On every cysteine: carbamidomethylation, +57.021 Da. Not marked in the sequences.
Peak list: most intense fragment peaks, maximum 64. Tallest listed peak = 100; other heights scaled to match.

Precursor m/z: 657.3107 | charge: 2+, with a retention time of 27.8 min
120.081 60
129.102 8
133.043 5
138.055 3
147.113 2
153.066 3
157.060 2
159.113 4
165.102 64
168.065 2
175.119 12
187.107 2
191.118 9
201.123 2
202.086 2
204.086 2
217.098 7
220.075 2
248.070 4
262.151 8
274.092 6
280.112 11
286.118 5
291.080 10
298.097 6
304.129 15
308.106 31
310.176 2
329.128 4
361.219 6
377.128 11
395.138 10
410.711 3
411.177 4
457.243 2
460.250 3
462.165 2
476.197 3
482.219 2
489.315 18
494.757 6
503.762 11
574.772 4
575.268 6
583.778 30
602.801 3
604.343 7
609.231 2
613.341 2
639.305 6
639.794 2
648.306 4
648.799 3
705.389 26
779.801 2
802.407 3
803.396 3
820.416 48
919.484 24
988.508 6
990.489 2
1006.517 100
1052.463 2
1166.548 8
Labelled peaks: 175.119 [y1]; 262.151 [y2]; 361.219 [y3]; 489.315 [y4]; 604.343 [y5]; 705.389 [y6]; 820.416 [y7]; 410.711 [y7(2+)]; 919.484 [y8]; 460.250 [y8(2+)]; 1006.517 [y9]; 503.762 [y9(2+)]; 1166.548 [y10]; 583.778 [y10(2+)]; 308.106 [b2]; 395.138 [b3]; 609.231 [b5]; 1052.463 [b9]; 802.407 [y7-H2O]; 803.396 [y7-NH3]; 988.508 [y9-H2O]; 494.757 [y9-H2O(2+)]; 574.772 [y10-H2O(2+)]; 575.268 [y10-NH3(2+)]; 377.128 [b3-H2O]; 476.197 [b4-H2O]; 280.112 [a2]; 648.306 [precursor-H2O(2+)]; 648.799 [precursor-NH3(2+)]; 159.113 [int. SV-CO]; 187.107 [int. SV]; 220.075 [int. CS-CO]; 248.070 [int. CS]; 462.165 [int. CSVD]; 120.081 [imm(F)]; 133.043 [imm(C(cam))]
First choice: FCSVDTDKVSR
Posterior probability: 0.99
Modifications: only the fixed ones; Theoretical neutral mass: 1312.6082 Da; Matched intensity: 73%; Backbone bonds with an ion: 10 of 10; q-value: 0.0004; From protein: Sushi domain-containing protein (LOC127362481, A0A8P4GD71); Residues: 312-322; Observed mass: 1312.607 Da; Termini: one end was not made by the enzyme

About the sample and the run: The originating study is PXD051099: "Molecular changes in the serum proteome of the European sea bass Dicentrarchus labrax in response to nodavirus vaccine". The sample comes from Dicentrarchus labrax. Conditions of this sample: material: blood serum. The digestion used trypsin. Instrument: Orbitrap Exploris 480.